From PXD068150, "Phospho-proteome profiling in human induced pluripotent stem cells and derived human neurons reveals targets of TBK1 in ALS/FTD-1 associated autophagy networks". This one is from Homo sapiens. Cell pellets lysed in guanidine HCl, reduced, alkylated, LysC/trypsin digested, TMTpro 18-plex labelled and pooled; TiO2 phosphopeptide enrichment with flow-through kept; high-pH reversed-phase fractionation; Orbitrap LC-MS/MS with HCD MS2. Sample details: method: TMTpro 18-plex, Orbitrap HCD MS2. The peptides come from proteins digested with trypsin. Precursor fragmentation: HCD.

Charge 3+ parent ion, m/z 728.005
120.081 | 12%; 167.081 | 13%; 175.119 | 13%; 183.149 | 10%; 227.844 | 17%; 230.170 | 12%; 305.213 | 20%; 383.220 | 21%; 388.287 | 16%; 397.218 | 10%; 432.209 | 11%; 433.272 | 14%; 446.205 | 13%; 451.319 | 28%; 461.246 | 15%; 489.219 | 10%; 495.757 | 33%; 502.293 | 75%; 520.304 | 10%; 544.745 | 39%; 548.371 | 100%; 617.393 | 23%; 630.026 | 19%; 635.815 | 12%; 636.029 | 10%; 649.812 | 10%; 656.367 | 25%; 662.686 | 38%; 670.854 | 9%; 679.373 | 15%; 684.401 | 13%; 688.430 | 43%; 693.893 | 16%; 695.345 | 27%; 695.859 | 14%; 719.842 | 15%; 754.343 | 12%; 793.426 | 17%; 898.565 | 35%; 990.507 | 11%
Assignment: (+304.21)-QS(+79.97)PGHQS(+79.97)PLAS(+79.97)PK(+304.21)
Conf.: very likely, 90%
Modified residues: a TMTpro tag on the N-terminus, phosphorylation on S2, phosphorylation on S7, phosphorylation on S11 and a TMTpro tag on K13 | Bonds covered: 5 of 12 | From protein: Zinc finger protein 687 (ZNF687, Q8N1G0) | Residues: 265-277 | Species: Homo sapiens | Observed mass: 2180.993 Da
Ions assigned:
120.081 | 12% (unassigned); 167.081 | 13% (unassigned); 175.119 | 13% (unassigned); 183.149 | 10% (unassigned); 227.844 | 17% (unassigned); 230.170 | 12% (unassigned); 305.213 | 20% (tag ion); 383.220 | 21% (unassigned); 388.287 | 16% (unassigned); 397.218 | 10% (b5-H3PO4(2+)); 432.209 | 11% (unassigned); 433.272 | 14% (b1); 446.205 | 13% (b5(2+)); 451.319 | 28% (y1); 461.246 | 15% (b6-H3PO4(2+)); 489.219 | 10% (unassigned); 495.757 | 33% (unassigned); 502.293 | 75% (b2-H3PO4); 520.304 | 10% (unassigned); 544.745 | 39% (b7-H3PO4(2+)); 548.371 | 100% (y2); 617.393 | 23% (y3-H3PO4); 630.026 | 19% (unassigned); 635.815 | 12% (unassigned); 636.029 | 10% (unassigned); 649.812 | 10% (b9-H3PO4(2+)); 656.367 | 25% (b4-H3PO4); 662.686 | 38% (unassigned); 670.854 | 9% (unassigned); 679.373 | 15% (unassigned); 684.401 | 13% (unassigned); 688.430 | 43% (y4-H3PO4); 693.893 | 16% (unassigned); 695.345 | 27% (parent-H3PO4(3+)); 695.859 | 14% (unassigned); 719.842 | 15% (unassigned); 754.343 | 12% (b4); 793.426 | 17% (b5-H3PO4); 898.565 | 35% (y6-H3PO4); 990.507 | 11% (unassigned)